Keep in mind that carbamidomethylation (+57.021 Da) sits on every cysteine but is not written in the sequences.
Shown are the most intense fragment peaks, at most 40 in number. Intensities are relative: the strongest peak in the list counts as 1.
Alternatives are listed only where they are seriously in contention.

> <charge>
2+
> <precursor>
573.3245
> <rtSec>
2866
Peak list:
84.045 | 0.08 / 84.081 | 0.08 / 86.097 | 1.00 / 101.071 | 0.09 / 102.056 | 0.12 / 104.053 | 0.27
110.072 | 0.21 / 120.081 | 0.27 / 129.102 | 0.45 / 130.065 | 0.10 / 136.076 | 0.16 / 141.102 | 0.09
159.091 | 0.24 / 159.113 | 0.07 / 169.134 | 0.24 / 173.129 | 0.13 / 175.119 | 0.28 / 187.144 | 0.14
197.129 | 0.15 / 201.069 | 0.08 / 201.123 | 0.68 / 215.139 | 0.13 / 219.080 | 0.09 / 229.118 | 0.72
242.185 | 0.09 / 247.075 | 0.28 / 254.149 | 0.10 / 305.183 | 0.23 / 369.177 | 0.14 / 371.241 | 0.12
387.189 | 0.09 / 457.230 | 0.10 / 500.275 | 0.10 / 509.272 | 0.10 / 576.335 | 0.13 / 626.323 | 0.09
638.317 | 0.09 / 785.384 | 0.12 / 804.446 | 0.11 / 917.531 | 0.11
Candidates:
1) VELDISAIKAS [confident]
Chemical formula: C50H88N12O18
Matched intensity: 44%
Bonds covered: 5 of 10
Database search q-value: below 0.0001
Protein: Lipid/polyisoprenoid-binding YceI-like domain-containing protein (FRAAL1996, Q0RP88)
Position in protein: 176-186
Measured neutral mass: 1144.634 Da
Peaks accounted for: 84.045 -> immonium E-H2O | 84.081 -> immonium K-NH3 | 86.097 -> immonium L/I | 102.056 -> immonium E | 201.123 -> a2 | 229.118 -> b2 | 305.183 -> y3 | 387.189 -> DISA internal | 457.230 -> b4 | 576.335 -> y6 | 804.446 -> y8 | 917.531 -> y9

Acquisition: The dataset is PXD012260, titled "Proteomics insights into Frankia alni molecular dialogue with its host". Taxonomy: Frankia alni ACN14a. Sample details: strain: ACN14a. The protease here was trypsin. Mass spectrometer: Q Exactive.